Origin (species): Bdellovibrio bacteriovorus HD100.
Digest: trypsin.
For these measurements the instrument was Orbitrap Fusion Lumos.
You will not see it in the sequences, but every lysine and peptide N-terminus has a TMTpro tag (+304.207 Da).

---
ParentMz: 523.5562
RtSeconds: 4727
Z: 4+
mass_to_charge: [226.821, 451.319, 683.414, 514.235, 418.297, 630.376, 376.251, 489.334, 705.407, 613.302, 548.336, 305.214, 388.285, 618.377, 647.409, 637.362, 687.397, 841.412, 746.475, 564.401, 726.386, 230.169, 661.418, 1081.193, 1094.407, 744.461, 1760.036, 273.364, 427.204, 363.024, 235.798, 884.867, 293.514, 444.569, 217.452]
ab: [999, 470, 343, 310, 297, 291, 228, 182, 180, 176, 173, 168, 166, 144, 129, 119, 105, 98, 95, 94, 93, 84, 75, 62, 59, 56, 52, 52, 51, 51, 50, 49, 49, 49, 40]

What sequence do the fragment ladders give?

The neutral mass is 2090.196 Da for the 4+ precursor at m/z 523.5562.

y ladder (C-terminus first), start = water + proton (19.018):
y(n) 427.204: +408.186 = a stretch of undetermined residues
y(n) 514.235: +87.031 = S
y(n) 613.302: +99.067 = V
y(n) 726.386: +113.084 = L/I
y(n) 841.412: +115.026 = D
Final y -> MH+: 1249.79 = a stretch of undetermined residues

b ladder as read from the N-terminus, with a proton (1.007) as the base:
b1 376.251: +375.244 = A with the terminal +304.21
b2 489.334: +113.083 = L/I
b3 618.377: +129.043 = E
b4 705.407: +87.030 = S

Between the cleavages of b 705.407 and y 841.412, by the precursor mass: 545.39 = tentatively K(+304.21) + L/I, order unknown

These steps get as far as ALES<545.39>DLVS<408.186>, leaving the gaps open. Mass does not tell L from I, so L stands for either.

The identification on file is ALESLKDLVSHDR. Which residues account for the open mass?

The gap of 545.39 is LK[TMTpro], calculated 545.386.
The gap of 408.186 is HDR, calculated 408.187.
The peptide's calculated mass is 2090.198 Da.

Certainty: confident
Matched peaks:
305.214	tag ion
376.251	b1
427.204	y3
489.334	b2
514.235	y4
613.302	y5
618.377	b3
637.362	y8^2
661.418	LKD internal
683.414	b7^2
687.397	b4-18
705.407	b4
726.386	y6
841.412	y7